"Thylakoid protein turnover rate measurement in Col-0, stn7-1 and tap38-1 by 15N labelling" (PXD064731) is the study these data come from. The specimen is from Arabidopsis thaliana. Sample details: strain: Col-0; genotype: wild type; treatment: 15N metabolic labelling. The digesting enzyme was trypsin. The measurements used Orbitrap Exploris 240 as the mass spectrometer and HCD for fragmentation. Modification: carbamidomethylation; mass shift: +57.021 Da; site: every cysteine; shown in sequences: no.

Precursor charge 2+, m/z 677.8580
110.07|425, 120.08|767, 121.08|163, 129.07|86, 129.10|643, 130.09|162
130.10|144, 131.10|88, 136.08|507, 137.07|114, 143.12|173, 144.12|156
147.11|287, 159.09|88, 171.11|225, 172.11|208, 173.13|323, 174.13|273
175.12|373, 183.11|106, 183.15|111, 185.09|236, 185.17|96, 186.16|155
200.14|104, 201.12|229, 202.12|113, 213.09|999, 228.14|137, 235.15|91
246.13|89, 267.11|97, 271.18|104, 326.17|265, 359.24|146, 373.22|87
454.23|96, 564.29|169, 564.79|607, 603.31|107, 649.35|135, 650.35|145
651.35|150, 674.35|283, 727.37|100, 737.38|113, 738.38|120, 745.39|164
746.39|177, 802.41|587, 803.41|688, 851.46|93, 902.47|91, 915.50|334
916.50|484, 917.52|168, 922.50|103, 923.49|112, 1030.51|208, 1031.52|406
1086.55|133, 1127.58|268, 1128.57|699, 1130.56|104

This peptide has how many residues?
14 residues long.

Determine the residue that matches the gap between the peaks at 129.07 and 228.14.
The spacing of 99.07 matches valine (V), whose residue mass is 99.07.

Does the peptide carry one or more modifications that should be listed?
Yes. Modification list: deamidation on Q10.

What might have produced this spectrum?
AGVPDLGAAQ(deam)DLAR
Confidence: good, 95%

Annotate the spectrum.
- b2, 129.07
- y1, 175.12
- a3, 200.14
- b3, 228.14
- int. PDL, 326.17
- y3, 359.24
- int. PDLGA, 454.23
- y11++, 564.29
- y5, 603.31
- y6, 674.35
- y7-H2O, 727.37
- y7, 745.39
- y8, 802.41
- y9, 915.50
- y10, 1030.51
- y11, 1127.58

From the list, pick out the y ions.
y1, y3, y5, y6, y7, y8, y9, y10 and y11.

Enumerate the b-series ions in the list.
b2 and b3.

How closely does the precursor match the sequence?
We calculate m/z 677.8517, so the error is +9.3 ppm.